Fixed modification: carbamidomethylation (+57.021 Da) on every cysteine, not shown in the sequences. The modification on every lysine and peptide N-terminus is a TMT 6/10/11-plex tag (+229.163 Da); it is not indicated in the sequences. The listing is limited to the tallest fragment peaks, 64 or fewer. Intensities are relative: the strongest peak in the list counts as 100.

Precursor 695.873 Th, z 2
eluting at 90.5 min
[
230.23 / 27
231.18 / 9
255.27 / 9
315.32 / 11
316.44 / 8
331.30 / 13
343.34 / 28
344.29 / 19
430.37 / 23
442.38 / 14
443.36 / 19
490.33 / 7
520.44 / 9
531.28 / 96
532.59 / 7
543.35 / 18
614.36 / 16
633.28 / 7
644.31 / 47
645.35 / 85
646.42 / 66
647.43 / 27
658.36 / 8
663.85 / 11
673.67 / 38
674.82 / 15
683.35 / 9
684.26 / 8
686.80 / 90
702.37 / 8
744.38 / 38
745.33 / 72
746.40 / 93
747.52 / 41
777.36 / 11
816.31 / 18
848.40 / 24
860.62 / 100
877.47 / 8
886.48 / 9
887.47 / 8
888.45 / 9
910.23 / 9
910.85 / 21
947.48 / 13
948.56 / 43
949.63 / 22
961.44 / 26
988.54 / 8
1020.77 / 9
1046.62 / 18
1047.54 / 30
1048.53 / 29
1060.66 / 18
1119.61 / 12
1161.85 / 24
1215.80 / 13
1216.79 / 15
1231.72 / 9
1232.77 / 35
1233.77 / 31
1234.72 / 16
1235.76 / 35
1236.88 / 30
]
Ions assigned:
b1: 331.30
b2: 430.37
y4: 531.28
b3: 543.35
b4: 614.36
parent-H2O 2+: 686.80
b5: 745.33
y6: 777.36
y7: 848.40
b6: 860.62
y8: 961.44
y9: 1060.66
b8: 1119.61
b9: 1216.79
Sequence: TVIAMDCVPR (99%)
Modified residues: only the fixed ones | Chemical formula: C56[13C]4H104N15[15N]O17S2 | Share of listed intensity explained: 32% | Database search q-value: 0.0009 | Species: Paratrimastix pyriformis | Precursor neutral mass: 1389.731 Da | Order taken from the database: C7-V8

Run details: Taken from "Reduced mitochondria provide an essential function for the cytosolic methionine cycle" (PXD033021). Derived from Paratrimastix pyriformis. Conditions of this sample: material: cells; tmt channels: differential centrifugation subcellular fractions (LOPIT). Proteolysis was carried out with trypsin. Instrument: Orbitrap Fusion, CID. Expect fragment mass errors of up to 0.5 m/z.